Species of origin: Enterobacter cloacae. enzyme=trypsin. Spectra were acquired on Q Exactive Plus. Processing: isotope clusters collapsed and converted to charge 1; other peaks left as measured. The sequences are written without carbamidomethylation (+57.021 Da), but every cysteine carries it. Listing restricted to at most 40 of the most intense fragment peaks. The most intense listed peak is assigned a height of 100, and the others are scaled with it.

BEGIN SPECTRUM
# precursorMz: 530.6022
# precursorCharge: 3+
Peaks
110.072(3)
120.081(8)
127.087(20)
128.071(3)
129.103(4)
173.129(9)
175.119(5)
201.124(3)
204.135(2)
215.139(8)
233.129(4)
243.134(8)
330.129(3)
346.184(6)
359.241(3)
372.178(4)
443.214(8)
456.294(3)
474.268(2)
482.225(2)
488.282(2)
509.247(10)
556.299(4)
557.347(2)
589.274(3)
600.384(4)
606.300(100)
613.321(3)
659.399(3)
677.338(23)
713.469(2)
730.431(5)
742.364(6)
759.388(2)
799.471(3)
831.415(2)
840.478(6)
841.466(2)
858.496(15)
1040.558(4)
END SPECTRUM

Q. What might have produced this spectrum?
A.
1) IEEALGEK(carb)APYNGR	0.90

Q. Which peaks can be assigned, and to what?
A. 175.119 is y1 | 215.139 is a2 | 243.134 is b2 | 330.129 is internal-EEA | 346.184 is y3 | 372.178 is b3 | 443.214 is b4 | 509.247 is y4 | 556.299 is b5 | 589.274 is y5-17 | 606.300 is y5 | 613.321 is b6 | 677.338 is y6 | 742.364 is b7 | 831.415 is y7-17

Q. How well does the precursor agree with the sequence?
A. The error is +0.1 ppm, given a calculated m/z of 530.6021.